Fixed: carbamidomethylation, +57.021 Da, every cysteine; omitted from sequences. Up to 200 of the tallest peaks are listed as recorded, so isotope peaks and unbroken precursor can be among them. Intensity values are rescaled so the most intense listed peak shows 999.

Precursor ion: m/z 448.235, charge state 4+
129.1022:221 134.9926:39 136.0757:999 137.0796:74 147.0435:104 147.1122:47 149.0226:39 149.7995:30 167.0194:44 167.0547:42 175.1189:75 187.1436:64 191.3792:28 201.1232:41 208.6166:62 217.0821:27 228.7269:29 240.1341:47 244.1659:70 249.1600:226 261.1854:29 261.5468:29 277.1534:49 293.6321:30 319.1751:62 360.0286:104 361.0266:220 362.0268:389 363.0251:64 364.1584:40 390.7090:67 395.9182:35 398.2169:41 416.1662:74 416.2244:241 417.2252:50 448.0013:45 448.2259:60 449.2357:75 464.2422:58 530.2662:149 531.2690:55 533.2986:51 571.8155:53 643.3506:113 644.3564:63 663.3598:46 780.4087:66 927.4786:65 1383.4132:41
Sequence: YLDEKTIFHLNPSGR (prob. 0.99)
Modified residues: none
Elemental formula: C81H124N22O24
Bonds covered: 8 of 14
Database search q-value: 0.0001
Order taken from the database: Y1-L2, D3-I7, S13-G14
Fragment matches:
imm Y 136.0757
imm Y isotope 137.0796
y1+ 175.1189
y4++ 208.6166
a2+ 249.1600
b2+ 277.1534
y3+ 319.1751
y7++ 390.7090
y4-H2O+ 398.2169
y4+ 416.2244
y4+ isotope 417.2252
y8++ 464.2422
y5+ 530.2662
y5+ isotope 531.2690
y6+ 643.3506
y6+ isotope 644.3564
y7+ 780.4087
y8+ 927.4786

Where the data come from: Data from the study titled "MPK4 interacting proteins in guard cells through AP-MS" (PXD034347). The sample derives from Arabidopsis thaliana. Experimental condition: treatment: bait: anti-FLAG immunoprecipitation; extract: anti-FLAG immunoprecipitate. The sample was digested using trypsin. Instrument and fragmentation method: Q Exactive, HCD.